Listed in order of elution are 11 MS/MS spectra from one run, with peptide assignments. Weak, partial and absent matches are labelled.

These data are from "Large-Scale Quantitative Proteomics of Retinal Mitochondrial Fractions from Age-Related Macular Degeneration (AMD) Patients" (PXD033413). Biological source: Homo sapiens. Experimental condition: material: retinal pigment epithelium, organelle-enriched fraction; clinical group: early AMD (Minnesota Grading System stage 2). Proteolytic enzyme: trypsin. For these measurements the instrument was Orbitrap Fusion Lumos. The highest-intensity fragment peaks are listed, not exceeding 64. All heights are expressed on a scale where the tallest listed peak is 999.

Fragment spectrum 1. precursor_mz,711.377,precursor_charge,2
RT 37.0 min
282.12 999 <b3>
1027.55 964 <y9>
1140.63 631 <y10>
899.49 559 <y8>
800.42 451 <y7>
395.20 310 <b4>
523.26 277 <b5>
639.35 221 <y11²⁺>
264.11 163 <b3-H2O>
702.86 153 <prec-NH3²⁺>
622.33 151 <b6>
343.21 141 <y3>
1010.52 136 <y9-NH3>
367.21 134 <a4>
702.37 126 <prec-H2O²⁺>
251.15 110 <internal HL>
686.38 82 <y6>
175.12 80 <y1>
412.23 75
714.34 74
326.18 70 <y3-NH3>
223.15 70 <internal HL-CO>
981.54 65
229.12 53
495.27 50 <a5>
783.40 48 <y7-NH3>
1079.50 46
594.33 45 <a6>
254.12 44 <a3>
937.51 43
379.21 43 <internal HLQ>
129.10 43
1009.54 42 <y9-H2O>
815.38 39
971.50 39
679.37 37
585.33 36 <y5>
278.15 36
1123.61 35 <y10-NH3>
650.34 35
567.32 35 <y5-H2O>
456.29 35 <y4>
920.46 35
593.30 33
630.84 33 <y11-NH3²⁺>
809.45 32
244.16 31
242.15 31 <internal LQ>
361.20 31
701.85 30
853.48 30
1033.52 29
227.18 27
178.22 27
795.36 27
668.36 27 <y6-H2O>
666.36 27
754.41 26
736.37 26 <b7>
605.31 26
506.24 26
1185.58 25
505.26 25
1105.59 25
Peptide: SGHLQVNTT(+27.99)LPAR [very likely, 90%]
Chemical formula: C60H100N20O20; Matched intensity: 85%; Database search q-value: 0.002; Organism: Homo sapiens

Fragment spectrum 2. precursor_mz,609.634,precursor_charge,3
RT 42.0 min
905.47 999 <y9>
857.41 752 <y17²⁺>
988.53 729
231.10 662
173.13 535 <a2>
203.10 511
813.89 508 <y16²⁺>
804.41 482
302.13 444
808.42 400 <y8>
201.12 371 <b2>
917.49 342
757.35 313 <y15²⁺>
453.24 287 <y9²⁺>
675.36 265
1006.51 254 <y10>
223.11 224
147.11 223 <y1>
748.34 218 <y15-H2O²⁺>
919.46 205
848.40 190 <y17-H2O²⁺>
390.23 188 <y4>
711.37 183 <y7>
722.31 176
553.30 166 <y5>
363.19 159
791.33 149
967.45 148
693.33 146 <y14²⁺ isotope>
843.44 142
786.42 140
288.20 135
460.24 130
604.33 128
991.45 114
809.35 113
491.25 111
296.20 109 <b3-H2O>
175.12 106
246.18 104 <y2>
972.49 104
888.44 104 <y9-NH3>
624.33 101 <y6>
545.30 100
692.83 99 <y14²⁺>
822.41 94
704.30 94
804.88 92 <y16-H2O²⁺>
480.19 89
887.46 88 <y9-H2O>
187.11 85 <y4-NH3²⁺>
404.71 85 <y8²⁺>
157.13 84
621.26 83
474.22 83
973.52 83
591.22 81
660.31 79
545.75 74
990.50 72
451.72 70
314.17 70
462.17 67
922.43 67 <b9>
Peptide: LSLEGD(-18.01)HSTPPSAYGSVK [likely, 65%]; else LSLEGDHS(-18.01)TPPSAYGSVK [long shot, 15%]

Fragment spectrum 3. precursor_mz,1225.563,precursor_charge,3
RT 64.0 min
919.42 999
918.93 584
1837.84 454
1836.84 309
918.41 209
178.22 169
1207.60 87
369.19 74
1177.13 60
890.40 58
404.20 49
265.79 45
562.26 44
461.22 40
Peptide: unknown

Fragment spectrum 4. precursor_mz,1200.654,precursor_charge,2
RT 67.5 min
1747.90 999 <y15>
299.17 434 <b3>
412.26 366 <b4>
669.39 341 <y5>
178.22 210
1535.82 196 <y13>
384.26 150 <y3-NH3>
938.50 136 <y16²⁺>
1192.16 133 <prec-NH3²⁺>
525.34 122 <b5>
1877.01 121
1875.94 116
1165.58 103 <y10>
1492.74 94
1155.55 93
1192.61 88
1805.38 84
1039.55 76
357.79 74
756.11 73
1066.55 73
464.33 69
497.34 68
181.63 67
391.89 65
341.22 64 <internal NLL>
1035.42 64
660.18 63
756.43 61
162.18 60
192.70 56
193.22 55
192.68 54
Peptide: IANLLKPDKEIVQD(-18.01)GDHMIIR [long shot, 20%]; else IANLLKPDKEIVQDGD(-18.01)HMIIR [long shot, 20%]

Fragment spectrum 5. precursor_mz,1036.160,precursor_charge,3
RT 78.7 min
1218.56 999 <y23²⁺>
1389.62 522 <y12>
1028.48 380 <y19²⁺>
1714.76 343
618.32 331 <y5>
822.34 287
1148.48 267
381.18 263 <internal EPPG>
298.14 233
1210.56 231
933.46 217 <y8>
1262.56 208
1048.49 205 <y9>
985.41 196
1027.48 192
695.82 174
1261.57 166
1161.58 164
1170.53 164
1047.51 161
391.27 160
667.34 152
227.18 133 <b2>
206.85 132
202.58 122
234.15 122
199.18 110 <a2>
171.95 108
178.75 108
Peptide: LLDSLEPPGEPGPSTNIPEN(+0.98)DTVDGREEK [very likely, 85%]
Chemical formula: C131H208N34O53; Matched intensity: 46%; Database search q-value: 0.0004; Organism: Homo sapiens

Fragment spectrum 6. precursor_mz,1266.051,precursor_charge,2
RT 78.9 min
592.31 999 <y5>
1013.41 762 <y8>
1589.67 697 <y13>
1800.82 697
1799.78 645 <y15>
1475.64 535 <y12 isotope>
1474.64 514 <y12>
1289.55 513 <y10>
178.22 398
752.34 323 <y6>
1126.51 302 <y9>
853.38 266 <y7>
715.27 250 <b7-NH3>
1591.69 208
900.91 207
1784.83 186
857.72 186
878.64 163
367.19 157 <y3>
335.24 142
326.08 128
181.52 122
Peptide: GALC(+57.02)DTNPLN(+0.98)GQYIC(+57.02)TC(+57.02)PQGYK [very likely, 90%]
Chemical formula: C106H163N29O37S3; Matched intensity: 71%; Organism: Homo sapiens

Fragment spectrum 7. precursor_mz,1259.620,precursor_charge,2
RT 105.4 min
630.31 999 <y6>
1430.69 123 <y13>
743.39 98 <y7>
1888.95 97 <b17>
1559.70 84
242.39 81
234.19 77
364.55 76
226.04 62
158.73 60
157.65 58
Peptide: AKPYEGSILEADC(+57.02)DILIPAAS(+27.99)EK [long shot, 35%]

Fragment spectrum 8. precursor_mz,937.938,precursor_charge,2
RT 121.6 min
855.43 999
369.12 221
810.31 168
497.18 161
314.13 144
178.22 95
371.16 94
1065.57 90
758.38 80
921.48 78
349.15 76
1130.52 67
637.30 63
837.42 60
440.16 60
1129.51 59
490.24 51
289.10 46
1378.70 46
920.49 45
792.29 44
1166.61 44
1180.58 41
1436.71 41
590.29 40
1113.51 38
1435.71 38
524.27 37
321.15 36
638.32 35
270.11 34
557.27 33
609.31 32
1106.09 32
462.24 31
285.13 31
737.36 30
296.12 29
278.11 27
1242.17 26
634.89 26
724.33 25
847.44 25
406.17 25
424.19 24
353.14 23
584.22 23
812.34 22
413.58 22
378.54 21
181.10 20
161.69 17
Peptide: no peptide assigned

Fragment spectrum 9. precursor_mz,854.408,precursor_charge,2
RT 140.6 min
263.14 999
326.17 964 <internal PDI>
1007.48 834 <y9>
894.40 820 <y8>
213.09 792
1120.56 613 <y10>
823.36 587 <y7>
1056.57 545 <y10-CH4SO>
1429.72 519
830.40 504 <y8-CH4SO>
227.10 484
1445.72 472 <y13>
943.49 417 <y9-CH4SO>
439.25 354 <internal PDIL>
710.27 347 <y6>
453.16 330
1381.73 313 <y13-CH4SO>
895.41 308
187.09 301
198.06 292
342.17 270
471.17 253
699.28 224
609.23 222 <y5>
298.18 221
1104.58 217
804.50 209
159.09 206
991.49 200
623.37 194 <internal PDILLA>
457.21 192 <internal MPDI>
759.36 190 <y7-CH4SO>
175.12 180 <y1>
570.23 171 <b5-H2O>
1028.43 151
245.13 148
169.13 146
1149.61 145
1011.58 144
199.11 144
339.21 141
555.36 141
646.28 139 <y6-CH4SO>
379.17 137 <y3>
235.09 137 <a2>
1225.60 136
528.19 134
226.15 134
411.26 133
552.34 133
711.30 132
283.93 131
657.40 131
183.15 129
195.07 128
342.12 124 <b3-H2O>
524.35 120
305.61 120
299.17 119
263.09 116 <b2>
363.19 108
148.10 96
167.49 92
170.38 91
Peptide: MMPDILLALTDDM(+15.99)GR [near certain, 99%]
Chemical formula: C71H122N18O24S3; Matched intensity: 49%; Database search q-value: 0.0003; Organism: Homo sapiens; Cleavage: one end was not made by the enzyme

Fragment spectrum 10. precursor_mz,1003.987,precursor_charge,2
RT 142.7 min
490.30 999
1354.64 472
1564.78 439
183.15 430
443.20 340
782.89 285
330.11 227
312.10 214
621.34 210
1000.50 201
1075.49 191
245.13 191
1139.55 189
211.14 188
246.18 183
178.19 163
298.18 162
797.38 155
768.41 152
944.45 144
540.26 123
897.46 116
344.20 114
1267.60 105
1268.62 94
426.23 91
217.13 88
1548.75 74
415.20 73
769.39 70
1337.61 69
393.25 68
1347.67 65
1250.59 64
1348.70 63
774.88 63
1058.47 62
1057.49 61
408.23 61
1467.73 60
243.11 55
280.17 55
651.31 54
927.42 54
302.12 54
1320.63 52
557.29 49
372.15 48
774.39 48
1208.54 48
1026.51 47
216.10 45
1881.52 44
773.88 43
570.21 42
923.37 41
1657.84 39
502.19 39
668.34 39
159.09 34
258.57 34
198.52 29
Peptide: unknown

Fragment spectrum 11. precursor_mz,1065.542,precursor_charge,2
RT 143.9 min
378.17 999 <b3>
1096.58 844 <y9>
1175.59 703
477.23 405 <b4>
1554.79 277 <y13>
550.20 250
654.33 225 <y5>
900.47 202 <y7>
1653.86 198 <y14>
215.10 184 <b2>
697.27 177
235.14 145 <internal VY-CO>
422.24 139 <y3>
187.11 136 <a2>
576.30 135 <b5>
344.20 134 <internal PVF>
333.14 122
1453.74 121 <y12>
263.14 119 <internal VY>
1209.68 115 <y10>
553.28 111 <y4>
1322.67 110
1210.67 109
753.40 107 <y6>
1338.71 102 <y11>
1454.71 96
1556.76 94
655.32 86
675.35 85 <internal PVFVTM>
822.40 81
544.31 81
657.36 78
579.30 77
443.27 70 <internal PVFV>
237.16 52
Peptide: DVYVVTDQ(+0.98)IPVFVTMFQK [near certain, 98%]
Chemical formula: C100H152N20O29S; Matched intensity: 70%; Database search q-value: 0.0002; Organism: Homo sapiens